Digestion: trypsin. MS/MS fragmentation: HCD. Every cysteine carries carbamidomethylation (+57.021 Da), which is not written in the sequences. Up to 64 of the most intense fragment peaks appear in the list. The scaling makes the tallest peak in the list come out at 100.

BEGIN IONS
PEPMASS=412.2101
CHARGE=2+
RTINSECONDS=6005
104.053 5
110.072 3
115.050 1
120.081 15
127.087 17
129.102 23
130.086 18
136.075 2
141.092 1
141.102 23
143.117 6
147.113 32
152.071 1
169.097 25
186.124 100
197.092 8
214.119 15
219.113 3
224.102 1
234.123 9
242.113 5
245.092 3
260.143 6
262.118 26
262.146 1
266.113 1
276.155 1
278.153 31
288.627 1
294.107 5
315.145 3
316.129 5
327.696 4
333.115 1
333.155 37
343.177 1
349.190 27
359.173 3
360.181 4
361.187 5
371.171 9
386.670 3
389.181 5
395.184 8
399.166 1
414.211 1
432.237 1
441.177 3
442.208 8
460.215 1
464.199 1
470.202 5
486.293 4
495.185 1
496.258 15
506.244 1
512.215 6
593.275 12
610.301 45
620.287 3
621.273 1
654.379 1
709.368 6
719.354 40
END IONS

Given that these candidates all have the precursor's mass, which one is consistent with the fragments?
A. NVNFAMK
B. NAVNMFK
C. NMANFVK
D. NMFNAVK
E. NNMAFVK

(A)
b and y ions with a match: 7 for A, 2 for B, 2 for C, 2 for D and 2 for E.

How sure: near certain, 99%
Annotated peaks:
104.05 → M immonium
120.08 → F immonium
129.10 → y1-H2O
130.09 → y1-NH3
147.11 → y1
186.12 → a2
197.09 → b2-NH3
214.12 → b2
219.11 → int(FA)
234.12 → int(NF-CO)
260.14 → y2-H2O
262.12 → int(NF)
278.15 → y2
333.16 → int(NFA)
349.19 → y3
361.19 → int(VNF)
464.20 → int(NFAM)
496.26 → y4
593.28 → y5-NH3
610.30 → y5
709.37 → y6